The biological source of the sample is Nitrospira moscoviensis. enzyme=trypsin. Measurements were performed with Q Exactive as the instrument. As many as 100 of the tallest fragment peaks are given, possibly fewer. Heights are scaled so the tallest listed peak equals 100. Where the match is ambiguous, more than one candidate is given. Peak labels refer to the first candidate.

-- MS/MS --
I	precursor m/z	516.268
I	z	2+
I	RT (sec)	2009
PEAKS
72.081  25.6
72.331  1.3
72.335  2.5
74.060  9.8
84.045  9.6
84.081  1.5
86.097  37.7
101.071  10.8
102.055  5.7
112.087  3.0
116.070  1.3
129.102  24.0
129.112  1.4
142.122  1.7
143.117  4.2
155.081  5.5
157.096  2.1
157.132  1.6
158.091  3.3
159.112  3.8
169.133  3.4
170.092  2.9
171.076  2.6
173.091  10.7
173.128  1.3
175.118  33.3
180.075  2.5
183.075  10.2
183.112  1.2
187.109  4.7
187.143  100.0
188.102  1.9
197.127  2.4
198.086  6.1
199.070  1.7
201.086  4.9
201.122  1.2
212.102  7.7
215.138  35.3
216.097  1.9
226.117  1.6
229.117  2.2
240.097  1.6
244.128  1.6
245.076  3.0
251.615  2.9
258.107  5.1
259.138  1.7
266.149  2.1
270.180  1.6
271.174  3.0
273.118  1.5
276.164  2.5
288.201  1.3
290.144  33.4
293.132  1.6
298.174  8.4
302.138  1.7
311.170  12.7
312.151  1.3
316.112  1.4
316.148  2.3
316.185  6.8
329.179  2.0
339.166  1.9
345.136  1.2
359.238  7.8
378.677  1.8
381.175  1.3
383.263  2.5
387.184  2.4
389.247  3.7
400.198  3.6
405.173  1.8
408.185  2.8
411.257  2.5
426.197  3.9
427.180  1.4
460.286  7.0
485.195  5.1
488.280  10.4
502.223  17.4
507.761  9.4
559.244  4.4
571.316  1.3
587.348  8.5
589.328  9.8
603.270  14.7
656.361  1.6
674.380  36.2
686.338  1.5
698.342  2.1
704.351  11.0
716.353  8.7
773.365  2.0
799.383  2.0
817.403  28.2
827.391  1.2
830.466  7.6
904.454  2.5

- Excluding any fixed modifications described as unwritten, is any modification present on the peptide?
  Nope.

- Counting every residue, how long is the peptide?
  Number of residues: 9.

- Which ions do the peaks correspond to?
  175.118  y1
290.144  y2
405.173  y3
502.223  y4
251.615  y4^2
603.270  y5
302.138  y5^2
716.353  y6
817.403  y7
215.138  b2
316.185  b3
158.091  y1-17
273.118  y2-17
485.195  y4-17
293.132  y5-18^2
698.342  y6-18
799.383  y7-18
400.198  y7-18^2
197.127  b2-18
298.174  b3-18
411.257  b4-18
74.060  a1
187.143  a2
507.761  precursor-17^2
86.097  imm L/I
112.087  imm R-17
129.112  imm R

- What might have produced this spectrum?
  TLTLTPDDR
How sure: 99%
Another precursor seems to contribute: QSIDEALTR, charge 2, m/z 516.77; its peaks: b2 216.097, y2 276.164, b3 329.179, y3 389.247, y4 460.286, y5 589.328, y6 704.351